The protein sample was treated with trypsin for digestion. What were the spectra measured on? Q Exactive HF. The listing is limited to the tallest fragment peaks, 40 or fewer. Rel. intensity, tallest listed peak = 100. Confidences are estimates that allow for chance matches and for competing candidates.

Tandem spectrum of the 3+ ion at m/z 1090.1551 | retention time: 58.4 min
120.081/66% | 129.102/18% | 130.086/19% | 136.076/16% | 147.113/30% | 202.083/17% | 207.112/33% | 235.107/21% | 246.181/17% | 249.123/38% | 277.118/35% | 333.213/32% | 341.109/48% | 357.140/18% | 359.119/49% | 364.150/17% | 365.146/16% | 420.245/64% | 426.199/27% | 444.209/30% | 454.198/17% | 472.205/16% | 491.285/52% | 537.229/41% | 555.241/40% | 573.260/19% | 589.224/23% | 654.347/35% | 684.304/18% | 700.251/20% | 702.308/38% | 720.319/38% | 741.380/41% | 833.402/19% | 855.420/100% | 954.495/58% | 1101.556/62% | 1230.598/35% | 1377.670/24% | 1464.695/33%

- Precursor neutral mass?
  The neutral mass is 3267.443 Da, from (m/z − 1.00728) × 3.

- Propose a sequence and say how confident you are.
  EGGDITFIGGPSGDDGGNSASFEFVNSYASSVK
Confidence: high

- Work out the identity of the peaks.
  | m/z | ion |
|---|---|
| 855.420 | y8 |
| 120.081 | imm F |
| 420.245 | y4 |
| 1101.556 | y10 |
| 954.495 | y9 |
| 491.285 | y5 |
| 359.119 | b4 |
| 341.109 | b4-H2O |
| 741.380 | y7 |
| 555.241 | b6-H2O |
| 702.308 | b7-H2O |
| 720.319 | b7 |
| 249.123 | internal TF |
| 654.347 | y6 |
| 1230.598 | y11 |
| 277.118 | internal FE |
| 1464.695 | y13 |
| 207.112 | internal SF-CO |
| 333.213 | y3 |
| 147.113 | y1 |
| 444.209 | a5 |
| 1377.670 | y12 |
| 235.107 | internal SF |
| 130.086 | y1-NH3 |
| 833.402 | b8 |
| 357.140 | internal PSGD |
| 129.102 | y1-H2O |
| 364.150 | internal SFE |
| 246.181 | y2 |
| 202.083 | internal NS |
| 454.198 | b5-H2O |
| 472.205 | b5 |
| 136.076 | imm Y |
| 365.146 | internal NSY |

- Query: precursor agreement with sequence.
  Calculation gives m/z 1090.1566, hence an error of -1.4 ppm.